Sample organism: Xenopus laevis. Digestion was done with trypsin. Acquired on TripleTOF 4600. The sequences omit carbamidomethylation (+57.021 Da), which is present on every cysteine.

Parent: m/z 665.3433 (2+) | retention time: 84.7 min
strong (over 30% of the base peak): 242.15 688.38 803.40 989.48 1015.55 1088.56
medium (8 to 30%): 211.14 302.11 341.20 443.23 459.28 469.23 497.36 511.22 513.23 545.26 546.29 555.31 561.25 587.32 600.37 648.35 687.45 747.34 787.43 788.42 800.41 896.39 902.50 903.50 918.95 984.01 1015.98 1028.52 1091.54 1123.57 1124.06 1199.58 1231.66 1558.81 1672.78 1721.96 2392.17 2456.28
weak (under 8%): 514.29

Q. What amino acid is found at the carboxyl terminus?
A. Residue: arginine (R).

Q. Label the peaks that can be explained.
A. b2 = 242.15, y5 = 459.28, y6 = 587.32, y7 = 688.38, y8 = 803.40, y9 = 989.48, y10 = 1088.56, y11-NH3 = 1199.58

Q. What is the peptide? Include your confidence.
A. IQVWDTQGGGLR, fairly confident, 90%

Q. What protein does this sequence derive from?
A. Small-subunit processome Utp12 domain-containing protein (XELAEV_18028597mg, A0A974CRV7), residues 95 to 106; the same sequence is also encoded elsewhere (other genes: 4).